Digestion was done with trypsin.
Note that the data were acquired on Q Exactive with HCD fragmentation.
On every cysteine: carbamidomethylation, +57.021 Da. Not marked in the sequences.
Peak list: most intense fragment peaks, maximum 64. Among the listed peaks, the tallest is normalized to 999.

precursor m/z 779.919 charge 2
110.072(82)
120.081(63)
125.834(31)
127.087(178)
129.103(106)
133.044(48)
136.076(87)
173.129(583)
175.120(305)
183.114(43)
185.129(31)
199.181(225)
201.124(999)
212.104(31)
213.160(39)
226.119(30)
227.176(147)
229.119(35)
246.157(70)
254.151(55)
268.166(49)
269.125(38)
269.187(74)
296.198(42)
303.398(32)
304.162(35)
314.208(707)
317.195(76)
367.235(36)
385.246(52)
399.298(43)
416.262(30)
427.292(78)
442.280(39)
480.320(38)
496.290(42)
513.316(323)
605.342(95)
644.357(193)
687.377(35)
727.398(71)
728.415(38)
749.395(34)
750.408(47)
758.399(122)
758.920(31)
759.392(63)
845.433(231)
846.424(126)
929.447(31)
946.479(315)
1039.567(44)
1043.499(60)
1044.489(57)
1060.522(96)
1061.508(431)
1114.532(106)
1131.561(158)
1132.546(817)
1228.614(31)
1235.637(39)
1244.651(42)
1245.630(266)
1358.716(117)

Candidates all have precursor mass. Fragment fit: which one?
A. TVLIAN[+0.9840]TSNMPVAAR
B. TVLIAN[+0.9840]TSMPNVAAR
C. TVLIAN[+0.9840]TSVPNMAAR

A - TVLIAN[+0.9840]TSNMPVAAR. Matched b and y ion counts: 16 for A, 14 for B and 13 for C.

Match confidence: secure, 99%
Peak identities: 175.120 [y1 +R], 246.157 [y2 +A], 317.195 [y3 +A], 416.262 [y4 +V], 513.316 [y5 +P], 644.357 [y6 +M], 758.399 [y7 +N], 845.433 [y8 +S], 946.479 [y9 +T], 1061.508 [y10 +N[+0.9840]], 1132.546 [y11 +A], 1245.630 [y12 +I], 1358.716 [y13 +L], 201.124 [b2 +TV], 314.208 [b3 +L], 427.292 [b4 +I], 496.290 [y5-NH3], 929.447 [y9-NH3], 1043.499 [y10-H2O], 1044.489 [y10-NH3], 1114.532 [y11-H2O], 1228.614 [y12-NH3], 183.114 [b2-H2O], 296.198 [b3-H2O], 480.320 [b5-H2O], 173.129 [a2], 399.298 [a4], 185.129 [int. IA], 199.181 [int. LI-CO], 213.160 [int. VL], 227.176 [int. LI], 268.166 [int. PVA]